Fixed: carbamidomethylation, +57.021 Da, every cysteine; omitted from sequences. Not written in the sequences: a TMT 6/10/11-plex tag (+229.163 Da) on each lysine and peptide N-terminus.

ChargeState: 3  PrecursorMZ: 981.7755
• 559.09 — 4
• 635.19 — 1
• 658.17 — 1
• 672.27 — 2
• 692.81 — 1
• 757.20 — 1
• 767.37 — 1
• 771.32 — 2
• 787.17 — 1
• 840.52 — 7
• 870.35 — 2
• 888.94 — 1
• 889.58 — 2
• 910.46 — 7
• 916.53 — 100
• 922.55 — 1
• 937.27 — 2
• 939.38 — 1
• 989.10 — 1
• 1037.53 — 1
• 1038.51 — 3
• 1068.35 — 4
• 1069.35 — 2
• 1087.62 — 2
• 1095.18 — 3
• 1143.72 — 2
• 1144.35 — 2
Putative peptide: DTVIIVS(ph)EPS(ph)EDEESHDLPSVTR, 90% or DTVIIVS(ph)EPSEDEES(ph)HDLPSVTR, 5%
Chemical formula: C115[13C]4H194N29[15N]O52P2 | Bonds covered: 4 of 22 | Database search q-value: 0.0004 | Source protein: SWI/SNF-related matrix-associated actin-dependent regulator of chromatin subfamily A containing DEAD/H box 1 (Smarcad1, Q04692) | Residues: 118-140 | Protein's organism: Mus musculus | Precursor neutral mass: 2942.305 Da
Fragment matches (best match):
- y5, 559.09
- y6, 672.27
- b6, 870.35
- y15++, 889.58
- b8-H3PO4, 1068.35
- b8-H3PO4 M+1, 1069.35

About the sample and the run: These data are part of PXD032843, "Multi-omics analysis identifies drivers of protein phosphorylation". The biological material was derived from Mus musculus. Protein cleavage by trypsin. Precursor fragmentation: CID. Low-resolution MS/MS; allow 0.5 m/z on fragment masses.